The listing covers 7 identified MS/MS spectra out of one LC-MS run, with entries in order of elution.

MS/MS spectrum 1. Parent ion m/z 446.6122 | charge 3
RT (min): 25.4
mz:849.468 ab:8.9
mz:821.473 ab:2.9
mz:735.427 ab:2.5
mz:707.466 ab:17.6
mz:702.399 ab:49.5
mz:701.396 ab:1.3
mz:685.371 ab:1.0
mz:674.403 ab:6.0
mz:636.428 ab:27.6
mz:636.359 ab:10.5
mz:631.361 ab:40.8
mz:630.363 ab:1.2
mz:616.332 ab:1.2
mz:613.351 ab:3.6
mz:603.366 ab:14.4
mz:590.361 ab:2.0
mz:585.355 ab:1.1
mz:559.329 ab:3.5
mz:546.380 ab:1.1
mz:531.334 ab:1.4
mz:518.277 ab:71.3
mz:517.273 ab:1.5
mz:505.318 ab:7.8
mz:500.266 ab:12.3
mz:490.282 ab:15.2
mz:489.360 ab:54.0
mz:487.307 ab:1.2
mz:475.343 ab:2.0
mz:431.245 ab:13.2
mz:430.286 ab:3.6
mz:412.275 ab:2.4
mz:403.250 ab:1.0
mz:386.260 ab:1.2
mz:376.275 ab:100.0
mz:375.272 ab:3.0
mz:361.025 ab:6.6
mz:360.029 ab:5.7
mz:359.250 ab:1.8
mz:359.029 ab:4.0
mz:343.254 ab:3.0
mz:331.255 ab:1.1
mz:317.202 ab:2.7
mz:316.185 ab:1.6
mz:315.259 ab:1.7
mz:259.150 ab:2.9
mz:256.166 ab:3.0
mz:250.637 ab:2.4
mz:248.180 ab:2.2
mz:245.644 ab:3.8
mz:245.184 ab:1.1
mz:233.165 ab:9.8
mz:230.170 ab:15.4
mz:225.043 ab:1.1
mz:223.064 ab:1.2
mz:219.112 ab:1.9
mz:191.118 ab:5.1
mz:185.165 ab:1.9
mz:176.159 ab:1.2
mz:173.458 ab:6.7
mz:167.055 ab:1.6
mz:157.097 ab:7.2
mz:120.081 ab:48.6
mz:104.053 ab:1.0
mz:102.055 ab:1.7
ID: [TMT6plex]-SNSLAFIK[TMT6plex] (99%)
Fragment ions: {"immonium F": 120.08, "int AF-CO": 191.12, "int AF": 219.11, "tag ion": 230.17, "y2^2": 245.18, "b1": 317.20, "y1-NH3": 359.25, "y1": 376.28, "a2": 403.25, "b2": 431.25, "y2": 489.36, "a3": 490.28, "b3-H2O": 500.27, "b3": 518.28, "a4": 603.37, "b4-H2O": 613.35, "b4": 631.36, "y3": 636.43, "a5": 674.40, "b5-NH3": 685.37, "b5": 702.40, "y4": 707.47, "a6": 821.47, "b6": 849.47}

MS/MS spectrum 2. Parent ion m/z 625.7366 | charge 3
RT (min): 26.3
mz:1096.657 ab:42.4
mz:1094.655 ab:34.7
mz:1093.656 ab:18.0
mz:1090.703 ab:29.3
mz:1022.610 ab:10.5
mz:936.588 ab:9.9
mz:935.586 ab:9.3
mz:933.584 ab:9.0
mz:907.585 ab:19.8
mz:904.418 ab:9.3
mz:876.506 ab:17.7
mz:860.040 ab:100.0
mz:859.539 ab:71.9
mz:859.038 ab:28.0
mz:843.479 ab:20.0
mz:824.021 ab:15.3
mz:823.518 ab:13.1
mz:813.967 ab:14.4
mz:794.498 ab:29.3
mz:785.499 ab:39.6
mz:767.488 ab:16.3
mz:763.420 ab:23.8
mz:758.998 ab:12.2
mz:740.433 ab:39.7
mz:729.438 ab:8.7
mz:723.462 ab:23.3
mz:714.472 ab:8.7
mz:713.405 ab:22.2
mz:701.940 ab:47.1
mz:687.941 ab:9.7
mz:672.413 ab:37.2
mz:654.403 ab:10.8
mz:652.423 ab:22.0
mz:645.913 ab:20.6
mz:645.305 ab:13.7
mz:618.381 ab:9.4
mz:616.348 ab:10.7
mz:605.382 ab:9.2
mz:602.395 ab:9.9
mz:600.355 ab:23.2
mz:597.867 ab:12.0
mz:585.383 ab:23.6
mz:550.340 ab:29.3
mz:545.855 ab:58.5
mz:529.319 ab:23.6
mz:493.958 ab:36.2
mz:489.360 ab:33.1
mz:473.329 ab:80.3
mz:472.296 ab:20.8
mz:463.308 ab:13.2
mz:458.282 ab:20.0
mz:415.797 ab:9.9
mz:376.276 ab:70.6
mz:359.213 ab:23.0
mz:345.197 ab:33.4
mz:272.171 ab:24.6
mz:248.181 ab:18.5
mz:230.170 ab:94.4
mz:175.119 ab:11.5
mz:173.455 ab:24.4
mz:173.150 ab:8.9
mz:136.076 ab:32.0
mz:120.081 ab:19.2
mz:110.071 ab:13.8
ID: [TMT6plex]-ELISLPYK[TMT6plex]PK[TMT6plex] (99%)
Fragment ions: {"immonium Y": 136.08, "tag ion": 230.17, "b1": 359.21, "y1": 376.28, "y3^2": 415.80, "b2": 472.30, "y2": 473.33, "y5^2": 545.86, "b3": 585.38, "y6^2": 602.40, "int PYK[TMT6plex]": 618.38, "y7^2": 645.91, "b4-H2O": 654.40, "b4": 672.41, "b8^2": 701.94, "y9^2": 759.00, "b5-H2O": 767.49, "b5": 785.50, "y5": 1090.70}
Probably co-isolated: [TMT6plex]-DIAAYIK[TMT6plex], charge 2, m/z 626.39; its peaks: b2 458.28, y2 489.36, b3 529.32, b4 600.36, y3 652.42, y4 723.46, b5 763.42, y5 794.50, b6 876.51, y6 907.59

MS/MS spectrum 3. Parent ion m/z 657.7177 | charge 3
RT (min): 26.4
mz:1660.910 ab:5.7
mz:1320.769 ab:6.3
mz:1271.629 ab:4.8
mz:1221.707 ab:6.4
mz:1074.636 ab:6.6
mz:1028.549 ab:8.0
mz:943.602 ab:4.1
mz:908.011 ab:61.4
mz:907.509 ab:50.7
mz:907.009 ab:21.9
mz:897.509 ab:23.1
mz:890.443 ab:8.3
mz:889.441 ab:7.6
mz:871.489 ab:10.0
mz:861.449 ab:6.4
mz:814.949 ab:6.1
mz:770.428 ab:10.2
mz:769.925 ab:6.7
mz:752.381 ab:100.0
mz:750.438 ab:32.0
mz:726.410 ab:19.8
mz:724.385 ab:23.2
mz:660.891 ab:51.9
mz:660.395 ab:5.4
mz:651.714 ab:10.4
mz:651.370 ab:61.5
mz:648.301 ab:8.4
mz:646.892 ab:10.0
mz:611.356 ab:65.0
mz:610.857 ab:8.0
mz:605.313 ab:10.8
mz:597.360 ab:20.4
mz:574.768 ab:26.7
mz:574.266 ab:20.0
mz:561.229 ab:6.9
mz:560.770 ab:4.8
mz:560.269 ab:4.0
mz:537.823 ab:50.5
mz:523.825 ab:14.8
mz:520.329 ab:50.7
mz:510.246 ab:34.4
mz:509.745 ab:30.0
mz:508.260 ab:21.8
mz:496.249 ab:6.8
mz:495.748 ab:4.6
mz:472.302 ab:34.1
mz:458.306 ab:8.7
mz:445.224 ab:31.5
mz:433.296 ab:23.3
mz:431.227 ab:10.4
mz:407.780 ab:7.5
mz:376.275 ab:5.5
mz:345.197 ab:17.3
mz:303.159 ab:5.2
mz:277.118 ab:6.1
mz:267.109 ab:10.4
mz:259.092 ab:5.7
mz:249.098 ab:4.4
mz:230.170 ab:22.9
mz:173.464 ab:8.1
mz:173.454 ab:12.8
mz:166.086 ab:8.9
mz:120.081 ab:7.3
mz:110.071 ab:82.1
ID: [TMT6plex]-LK[TMT6plex]NEMFVMSGK[TMT6plex] (99%)
Fragment ions: {"immonium F": 120.08, "tag ion": 230.17, "y1": 376.28, "b3^2": 407.78, "y2": 433.30, "b4^2": 472.30, "y3": 520.33, "b5^2": 537.82, "b6^2": 611.36, "y4": 651.37, "precursor-H2O^3": 651.71, "b7^2": 660.89, "b8^2": 726.41, "y5": 750.44, "b9^2": 769.93, "b9^2 13C": 770.43, "y10^2": 814.95, "y6": 897.51, "b4": 943.60, "y7": 1028.55, "b5": 1074.64, "b6": 1221.71, "y9": 1271.63, "b7": 1320.77}

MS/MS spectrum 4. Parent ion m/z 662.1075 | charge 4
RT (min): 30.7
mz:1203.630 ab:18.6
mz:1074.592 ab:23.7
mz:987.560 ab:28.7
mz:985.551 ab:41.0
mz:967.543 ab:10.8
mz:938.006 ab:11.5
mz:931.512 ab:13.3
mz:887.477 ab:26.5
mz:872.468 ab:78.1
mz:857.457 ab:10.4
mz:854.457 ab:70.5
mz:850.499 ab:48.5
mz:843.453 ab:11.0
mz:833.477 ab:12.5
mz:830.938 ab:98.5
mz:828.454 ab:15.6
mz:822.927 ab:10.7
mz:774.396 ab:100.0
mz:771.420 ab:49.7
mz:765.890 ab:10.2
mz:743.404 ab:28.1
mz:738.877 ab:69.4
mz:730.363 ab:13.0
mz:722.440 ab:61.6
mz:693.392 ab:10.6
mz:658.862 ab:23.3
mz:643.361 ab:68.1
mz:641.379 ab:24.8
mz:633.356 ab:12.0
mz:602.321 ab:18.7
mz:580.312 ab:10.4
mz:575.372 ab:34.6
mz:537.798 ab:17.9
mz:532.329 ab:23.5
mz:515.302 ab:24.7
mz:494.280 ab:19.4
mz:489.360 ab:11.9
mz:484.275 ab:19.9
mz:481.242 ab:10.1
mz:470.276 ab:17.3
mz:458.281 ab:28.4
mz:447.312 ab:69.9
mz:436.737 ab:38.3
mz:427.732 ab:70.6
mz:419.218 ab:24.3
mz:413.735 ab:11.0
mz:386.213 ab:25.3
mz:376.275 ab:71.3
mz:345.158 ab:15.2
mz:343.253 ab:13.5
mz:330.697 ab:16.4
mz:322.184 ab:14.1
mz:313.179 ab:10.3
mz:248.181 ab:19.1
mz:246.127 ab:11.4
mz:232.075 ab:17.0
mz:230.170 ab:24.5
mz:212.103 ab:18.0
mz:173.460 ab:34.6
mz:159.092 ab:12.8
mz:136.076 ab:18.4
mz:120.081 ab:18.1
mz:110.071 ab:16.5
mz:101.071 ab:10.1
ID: [TMT6plex]-IDGQQTIIAC[Carbamidomethyl]IESHQFQAK[TMT6plex] (99%)
Fragment ions: {"immonium Q": 101.07, "immonium H": 110.07, "immonium F": 120.08, "tag ion": 230.17, "int AC[Carbamidomethyl]": 232.08, "b1": 343.25, "int IAC[Carbamidomethyl]": 345.16, "y1": 376.28, "y2": 447.31, "b2": 458.28, "y6^2": 494.28, "b3": 515.30, "y7^2": 537.80, "y3": 575.37, "y8^2": 602.32, "b4": 643.36, "y9^2": 658.86, "y4": 722.44, "y10-NH3^2": 730.36, "y10^2": 738.88, "y11-NH3^2": 765.89, "b5": 771.42, "y11^2": 774.40, "y12^2": 830.94, "y5-NH3": 833.48, "y5": 850.50, "b6-H2O": 854.46, "b6": 872.47, "y13^2": 887.48, "y14^2": 938.01, "b7-H2O": 967.54, "b7": 985.55, "y6": 987.56, "y7": 1074.59, "y8": 1203.63}

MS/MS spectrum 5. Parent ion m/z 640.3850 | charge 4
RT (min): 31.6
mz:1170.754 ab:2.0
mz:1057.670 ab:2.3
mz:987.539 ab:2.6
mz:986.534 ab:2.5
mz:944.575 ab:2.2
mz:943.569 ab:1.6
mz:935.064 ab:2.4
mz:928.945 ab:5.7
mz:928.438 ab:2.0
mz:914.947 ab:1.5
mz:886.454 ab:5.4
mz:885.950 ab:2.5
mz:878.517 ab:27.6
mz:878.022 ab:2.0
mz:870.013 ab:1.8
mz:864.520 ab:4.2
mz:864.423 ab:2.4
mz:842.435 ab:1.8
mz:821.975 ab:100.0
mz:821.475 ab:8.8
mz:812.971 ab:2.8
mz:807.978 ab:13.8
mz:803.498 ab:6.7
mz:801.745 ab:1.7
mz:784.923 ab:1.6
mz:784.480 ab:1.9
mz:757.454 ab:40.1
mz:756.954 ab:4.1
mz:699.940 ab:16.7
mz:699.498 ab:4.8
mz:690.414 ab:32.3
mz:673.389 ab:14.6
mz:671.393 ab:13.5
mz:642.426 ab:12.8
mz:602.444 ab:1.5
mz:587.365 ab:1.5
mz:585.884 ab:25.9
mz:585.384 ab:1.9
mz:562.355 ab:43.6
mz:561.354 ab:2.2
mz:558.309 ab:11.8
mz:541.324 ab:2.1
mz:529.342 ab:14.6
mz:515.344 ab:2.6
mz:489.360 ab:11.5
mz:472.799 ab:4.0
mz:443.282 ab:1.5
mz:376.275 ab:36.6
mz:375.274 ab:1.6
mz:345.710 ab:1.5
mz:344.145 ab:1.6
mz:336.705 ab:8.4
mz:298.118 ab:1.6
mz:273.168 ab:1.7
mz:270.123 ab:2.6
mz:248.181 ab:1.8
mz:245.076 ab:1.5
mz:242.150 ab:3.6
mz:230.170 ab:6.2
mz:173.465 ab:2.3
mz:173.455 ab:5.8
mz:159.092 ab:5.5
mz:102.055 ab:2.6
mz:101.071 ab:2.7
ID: [TMT6plex]-K[TMT6plex]QQTIILDDELIQWK[TMT6plex] (99%)
Fragment ions: {"immonium Q": 101.07, "immonium E": 102.06, "immonium W": 159.09, "tag ion": 230.17, "int IQ": 242.15, "int DE": 245.08, "y2-NH3^2": 273.17, "int LDD": 344.15, "y3^2": 345.71, "y1": 376.28, "b4^2": 472.80, "b5^2": 529.34, "y2": 562.36, "b6^2": 585.88, "b7^2": 642.43, "y3-NH3": 673.39, "y3": 690.41, "b8^2": 699.94, "b9^2": 757.45, "y4": 803.50, "b10-H2O^2": 812.97, "b10^2": 821.98, "b11^2": 878.52, "b12^2": 935.06, "b5": 1057.67, "b6": 1170.75}
Probably co-isolated: [TMT6plex]-NVDLLSDMVQEHDEPILK[TMT6plex], charge 4, m/z 639.10; its peaks: b2 443.28, y2 489.36, b3 558.31, y3 602.44, b4 671.39, y4 699.50, b5 784.48, y6 943.57, b7 986.53

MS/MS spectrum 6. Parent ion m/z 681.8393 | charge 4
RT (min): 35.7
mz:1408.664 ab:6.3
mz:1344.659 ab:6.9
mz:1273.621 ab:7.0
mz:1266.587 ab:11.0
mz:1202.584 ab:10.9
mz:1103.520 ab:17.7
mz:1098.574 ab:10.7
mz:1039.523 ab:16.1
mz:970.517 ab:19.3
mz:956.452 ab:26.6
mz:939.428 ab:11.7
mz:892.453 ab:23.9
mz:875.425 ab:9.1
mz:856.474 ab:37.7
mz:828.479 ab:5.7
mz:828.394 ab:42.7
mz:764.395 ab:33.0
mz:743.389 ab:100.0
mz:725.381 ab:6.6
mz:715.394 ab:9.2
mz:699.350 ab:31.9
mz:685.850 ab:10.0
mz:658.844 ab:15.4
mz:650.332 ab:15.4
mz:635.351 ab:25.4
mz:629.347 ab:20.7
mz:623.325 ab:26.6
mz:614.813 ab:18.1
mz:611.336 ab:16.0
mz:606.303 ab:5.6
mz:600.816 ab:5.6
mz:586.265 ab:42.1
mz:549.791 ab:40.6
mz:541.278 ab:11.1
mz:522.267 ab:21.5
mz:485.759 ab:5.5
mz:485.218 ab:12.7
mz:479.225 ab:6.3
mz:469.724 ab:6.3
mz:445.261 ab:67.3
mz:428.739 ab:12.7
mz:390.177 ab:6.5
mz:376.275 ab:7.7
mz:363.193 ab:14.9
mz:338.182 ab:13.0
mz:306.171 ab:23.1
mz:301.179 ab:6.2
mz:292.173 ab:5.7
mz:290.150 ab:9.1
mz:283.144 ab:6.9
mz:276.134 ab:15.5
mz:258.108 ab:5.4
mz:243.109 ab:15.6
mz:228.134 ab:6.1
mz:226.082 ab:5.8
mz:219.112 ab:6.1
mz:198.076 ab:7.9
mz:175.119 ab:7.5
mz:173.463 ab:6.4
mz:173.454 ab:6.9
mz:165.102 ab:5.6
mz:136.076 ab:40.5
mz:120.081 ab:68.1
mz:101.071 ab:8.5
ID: [TMT6plex]-TNPSNINQFAAAYFQELTM[Oxidation]YR (99%)
Fragment ions: {"immonium Q": 101.07, "immonium F": 120.08, "immonium Y": 136.08, "y1": 175.12, "int FA": 219.11, "int NI": 228.13, "int NQ": 243.11, "int QE": 258.11, "int QF": 276.13, "int FAA": 290.15, "y2": 338.18, "int NQF": 390.18, "b2": 445.26, "y7-H2O^2": 469.72, "y3": 485.22, "y4-CH4SO": 522.27, "y4": 586.27, "b4-H2O": 611.34, "b4": 629.35, "y5-CH4SO": 635.35, "y5": 699.35, "a5": 715.39, "b5-H2O": 725.38, "b5": 743.39, "y6-CH4SO": 764.40, "y6": 828.39, "a6": 828.48, "b6": 856.47, "y7-CH4SO": 892.45, "y7-NH3": 939.43, "y7": 956.45, "b7": 970.52, "y8-CH4SO": 1039.52, "b8": 1098.57, "y8": 1103.52, "y9-CH4SO": 1202.58, "y9": 1266.59, "y10-CH4SO": 1273.62, "y11-CH4SO": 1344.66, "y11": 1408.66}

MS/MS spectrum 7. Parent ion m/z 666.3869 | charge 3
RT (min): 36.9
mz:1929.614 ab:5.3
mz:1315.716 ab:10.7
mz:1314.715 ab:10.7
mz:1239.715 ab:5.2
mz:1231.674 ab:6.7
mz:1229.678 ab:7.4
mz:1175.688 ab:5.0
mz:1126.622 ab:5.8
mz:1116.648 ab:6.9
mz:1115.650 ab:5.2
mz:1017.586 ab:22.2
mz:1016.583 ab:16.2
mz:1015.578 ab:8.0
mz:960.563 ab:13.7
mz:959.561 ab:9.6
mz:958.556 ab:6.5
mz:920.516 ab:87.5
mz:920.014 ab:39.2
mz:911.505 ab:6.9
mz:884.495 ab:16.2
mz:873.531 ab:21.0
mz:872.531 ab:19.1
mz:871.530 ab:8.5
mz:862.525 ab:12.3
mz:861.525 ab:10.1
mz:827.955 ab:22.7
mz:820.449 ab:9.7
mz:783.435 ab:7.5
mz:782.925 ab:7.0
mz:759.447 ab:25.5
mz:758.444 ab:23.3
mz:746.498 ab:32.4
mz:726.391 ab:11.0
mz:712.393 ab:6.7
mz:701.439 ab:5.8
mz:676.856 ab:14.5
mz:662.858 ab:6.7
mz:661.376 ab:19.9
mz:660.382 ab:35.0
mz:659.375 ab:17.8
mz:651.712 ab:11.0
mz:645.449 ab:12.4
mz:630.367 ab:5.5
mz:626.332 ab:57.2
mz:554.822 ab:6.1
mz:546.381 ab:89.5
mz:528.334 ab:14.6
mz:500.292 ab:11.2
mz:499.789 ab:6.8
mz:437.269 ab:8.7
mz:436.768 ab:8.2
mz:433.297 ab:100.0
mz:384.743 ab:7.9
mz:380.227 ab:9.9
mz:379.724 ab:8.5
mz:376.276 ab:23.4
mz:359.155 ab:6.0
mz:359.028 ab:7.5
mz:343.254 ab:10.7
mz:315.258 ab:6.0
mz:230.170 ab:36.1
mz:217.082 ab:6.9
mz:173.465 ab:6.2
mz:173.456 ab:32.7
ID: [TMT6plex]-LLENAQEHSTVIGK[TMT6plex] (90%)
Fragment ions: {"tag ion": 230.17, "a1": 315.26, "b1": 343.25, "y1": 376.28, "y2": 433.30, "y3": 546.38, "b9^2": 626.33, "y4": 645.45, "precursor-H2O^3": 660.38, "b10^2": 676.86, "b11^2": 726.39, "y5": 746.50, "b12^2": 782.93, "y13^2": 827.96}

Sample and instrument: The sample derives from Homo sapiens. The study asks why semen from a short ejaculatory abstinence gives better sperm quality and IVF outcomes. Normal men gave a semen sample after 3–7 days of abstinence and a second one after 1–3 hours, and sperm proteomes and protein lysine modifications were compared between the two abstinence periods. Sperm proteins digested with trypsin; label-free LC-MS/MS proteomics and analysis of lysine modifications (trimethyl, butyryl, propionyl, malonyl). Sample conditions: material: sperm from semen; clinical group: normal. Digestion: trypsin. These are HCD spectra acquired on Orbitrap Fusion.